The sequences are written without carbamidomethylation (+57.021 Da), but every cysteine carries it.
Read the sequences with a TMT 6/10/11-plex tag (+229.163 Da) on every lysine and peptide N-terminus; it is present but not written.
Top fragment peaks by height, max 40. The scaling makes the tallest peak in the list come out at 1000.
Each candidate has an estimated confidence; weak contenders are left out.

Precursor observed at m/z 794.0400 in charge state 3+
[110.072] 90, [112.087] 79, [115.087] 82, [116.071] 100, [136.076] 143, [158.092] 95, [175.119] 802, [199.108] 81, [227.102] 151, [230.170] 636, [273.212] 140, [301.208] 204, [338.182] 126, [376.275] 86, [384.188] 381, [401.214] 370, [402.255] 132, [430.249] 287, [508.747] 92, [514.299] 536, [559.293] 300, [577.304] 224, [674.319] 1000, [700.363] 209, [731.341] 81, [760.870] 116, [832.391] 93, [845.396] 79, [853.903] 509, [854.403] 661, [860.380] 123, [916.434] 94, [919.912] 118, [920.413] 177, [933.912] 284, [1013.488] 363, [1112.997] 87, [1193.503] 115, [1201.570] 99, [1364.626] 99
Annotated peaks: 175.12: y1, 401.21: y3, 514.30: y4, 700.36: y6, 916.43: y8, 1013.49: y9, 1201.57: y11, 1364.63: y12, 760.87: y13++, 853.90: y15++, 301.21: b1, 430.25: b2, 559.29: b3, 674.32: b4, 731.34: b5, 860.38: b6, 508.75: b7++, 933.91: b15++, 158.09: y1-NH3, 384.19: y3-NH3, 845.40: y15-NH3++, 273.21: a1, 402.26: a2, 832.39: a6, 199.11: internal-TP, 227.10: internal-PE, 112.09: imm(R-NH3), 136.08: imm(Y), 230.17: whole tag, 854.40: y15++ 13C
Leading candidate: AEEN[Deamidated]GERYSTPSEGEIPER
Assignment confidence: 0.99
Molecular formula: C96[13C]4H155N26[15N]O40
Calculated mass: 2379.1029 Da
Matched intensity: 87%
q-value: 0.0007
From protein: Isoform 3 of Titin (Ttn, A2ASS6-3)
Protein positions: 4914-4932
Protein's organism: Mus musculus
Precursor neutral mass: 2379.098 Da

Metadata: Source organism: Mus musculus. Experimental condition: strain: C57BL/6 background; material: tibialis anterior muscle; health: mixed: healthy and Duchenne muscular dystrophy models; time: 16 weeks of age; multiplexed genotypes: wild type, mdx, mdx52 (3 mice each); fraction: IEF fraction 12. Enzyme used for proteolysis: trypsin. Instrument: Q Exactive, HCD.